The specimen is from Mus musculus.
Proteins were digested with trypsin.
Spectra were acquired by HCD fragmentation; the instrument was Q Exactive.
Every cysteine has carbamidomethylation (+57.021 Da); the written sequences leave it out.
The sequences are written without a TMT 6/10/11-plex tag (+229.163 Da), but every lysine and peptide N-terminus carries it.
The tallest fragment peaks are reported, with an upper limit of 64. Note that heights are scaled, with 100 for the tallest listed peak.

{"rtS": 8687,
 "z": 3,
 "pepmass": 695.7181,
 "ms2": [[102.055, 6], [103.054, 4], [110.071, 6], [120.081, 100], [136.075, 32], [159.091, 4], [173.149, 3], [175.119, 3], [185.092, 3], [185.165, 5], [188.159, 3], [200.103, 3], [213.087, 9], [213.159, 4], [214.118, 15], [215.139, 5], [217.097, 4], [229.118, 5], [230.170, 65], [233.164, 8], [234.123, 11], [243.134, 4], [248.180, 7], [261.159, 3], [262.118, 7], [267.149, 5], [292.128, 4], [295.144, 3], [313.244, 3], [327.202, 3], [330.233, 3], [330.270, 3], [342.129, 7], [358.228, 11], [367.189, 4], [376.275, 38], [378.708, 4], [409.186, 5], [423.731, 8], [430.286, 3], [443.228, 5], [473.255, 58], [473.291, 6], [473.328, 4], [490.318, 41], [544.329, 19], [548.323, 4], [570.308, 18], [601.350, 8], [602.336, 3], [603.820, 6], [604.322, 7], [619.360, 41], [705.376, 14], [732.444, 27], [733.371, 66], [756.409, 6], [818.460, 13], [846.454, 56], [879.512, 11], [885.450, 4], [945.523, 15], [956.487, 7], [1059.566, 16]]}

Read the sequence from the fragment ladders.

The precursor has m/z 695.7181 and charge 3+, which gives a neutral mass of 2084.132 Da.

y series, read from the C-terminus, beginning at water plus a proton (19.018):
y1 376.275: +357.257 = K(+229.16)
y2 490.318: +114.043 = N
y3 619.360: +129.042 = E
y4 732.444: +113.084 = L/I
y5 879.512: +147.068 = F
Remaining mass between the last y ion and MH+: 1205.63 = a stretch that the mass alone does not identify

Take a proton (1.007) as the start and read the b series from the N-terminus:
b1 358.228: +357.221 = Q with the terminal +229.16
b2 473.255: +115.027 = D
b3 570.308: +97.053 = P
b4 733.371: +163.063 = Y
b5 846.454: +113.083 = L/I
b6 945.523: +99.069 = V
b7 1059.566: +114.043 = N

Given the precursor mass, the b ion at 1059.566 and the y ion at 879.512 break bonds that are 147.07 apart: F

Sequence matched: QDPYLVNFFLENK (theoretical mass 2084.135 Da). Note that the steps do not separate L from I.

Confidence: 0.99
Interpreted peaks: 120.081 = imm(F); 733.371 = b4; 230.170 = whole tag; 473.255 = b2; 846.454 = b5; 490.318 = y2; 619.360 = y3; 376.275 = y1; 136.075 = imm(Y); 732.444 = y4; 570.308 = b3; 1059.566 = b7; 945.523 = b6; 214.118 = int. VN; 705.376 = a4; 818.460 = a5; 879.512 = y5; 234.123 = int. NF-CO; 358.228 = b1; 213.087 = int. DP; 233.164 = int. FL-CO; 601.350 = y3-H2O; 262.118 = int. NF; 102.055 = imm(E); 473.291 = y2-NH3; 215.139 = int. LE-CO; 267.149 = int. FF-CO; 185.165 = int. LV-CO; 409.186 = int. NFF; 243.134 = int. LE; 213.159 = int. LV; 602.336 = y3-NH3; 327.202 = int. LVN; 261.159 = int. FL; 330.233 = a1; 295.144 = int. FF; 185.092 = int. DP-CO